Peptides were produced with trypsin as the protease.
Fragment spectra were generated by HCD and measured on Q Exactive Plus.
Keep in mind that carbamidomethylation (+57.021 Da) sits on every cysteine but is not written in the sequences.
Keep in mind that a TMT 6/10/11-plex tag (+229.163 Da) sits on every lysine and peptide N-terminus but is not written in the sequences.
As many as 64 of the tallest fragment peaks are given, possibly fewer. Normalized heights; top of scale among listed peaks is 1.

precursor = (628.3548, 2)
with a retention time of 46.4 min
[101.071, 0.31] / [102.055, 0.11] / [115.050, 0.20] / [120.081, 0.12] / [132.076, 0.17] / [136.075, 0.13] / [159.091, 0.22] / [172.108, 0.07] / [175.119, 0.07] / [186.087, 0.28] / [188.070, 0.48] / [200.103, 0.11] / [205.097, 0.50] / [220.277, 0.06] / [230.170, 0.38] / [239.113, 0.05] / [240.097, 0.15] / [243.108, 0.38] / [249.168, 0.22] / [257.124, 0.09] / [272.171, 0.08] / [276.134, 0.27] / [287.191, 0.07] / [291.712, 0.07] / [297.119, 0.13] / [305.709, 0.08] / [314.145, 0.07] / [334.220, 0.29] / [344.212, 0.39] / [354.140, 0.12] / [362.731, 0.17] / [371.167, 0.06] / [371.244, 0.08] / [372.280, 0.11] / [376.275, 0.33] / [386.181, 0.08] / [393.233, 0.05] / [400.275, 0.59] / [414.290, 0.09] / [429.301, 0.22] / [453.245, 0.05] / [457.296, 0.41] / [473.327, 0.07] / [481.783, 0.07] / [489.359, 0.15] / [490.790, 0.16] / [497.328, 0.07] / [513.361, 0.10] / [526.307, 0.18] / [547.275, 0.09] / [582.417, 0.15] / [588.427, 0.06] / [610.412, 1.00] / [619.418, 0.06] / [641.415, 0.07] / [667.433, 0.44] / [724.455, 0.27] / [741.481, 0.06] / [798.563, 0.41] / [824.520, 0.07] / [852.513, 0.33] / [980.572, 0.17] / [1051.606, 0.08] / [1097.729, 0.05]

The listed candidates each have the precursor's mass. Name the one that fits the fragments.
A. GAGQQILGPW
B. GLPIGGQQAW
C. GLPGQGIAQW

GLPIGGQQAW, listed as B.

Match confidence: 99%
What each peak is: y1 = 205.097; y2 = 276.134; b1 = 287.191; b2 = 400.275; b3 = 497.328; b4 = 610.412; b5 = 667.433; b6 = 724.455; b7 = 852.513; b8 = 980.572; b9 = 1051.606; y3-H2O = 386.181; a2 = 372.280; a4 = 582.417; a7 = 824.520; int GGQ = 243.108; int GQQ = 314.145; int GGQQ = 371.167; int PIGGQ = 453.245; immonium Q = 101.071; immonium W = 159.091; tag ion = 230.170